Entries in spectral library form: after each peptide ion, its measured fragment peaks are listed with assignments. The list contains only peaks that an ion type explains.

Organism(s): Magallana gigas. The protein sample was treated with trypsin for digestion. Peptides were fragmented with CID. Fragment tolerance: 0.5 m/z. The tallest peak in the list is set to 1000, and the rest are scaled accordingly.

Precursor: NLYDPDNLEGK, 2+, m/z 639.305
200.18 102 a_2; 204.19 22 y_2; 228.15 118 b_2; 373.29 23 b_3-H2O
391.26 326 b_3; 392.36 23 b_3 13C; 489.21 26 b_4-NH3; 506.18 142 b_4
507.20 25 b_4 13C; 525.92 70 y_9++; 772.42 414 y_7; 773.41 55 y_7 13C
887.44 617 y_8; 888.51 137 y_8 13C; 945.41 35 b_8; 1050.46 1000 y_9
1051.47 214 y_9 13C; 1057.38 24 b_9-NH3; 1074.40 49 b_9; 1075.41 21 b_9 13C
1131.46 22 b_10
Confidence: 99%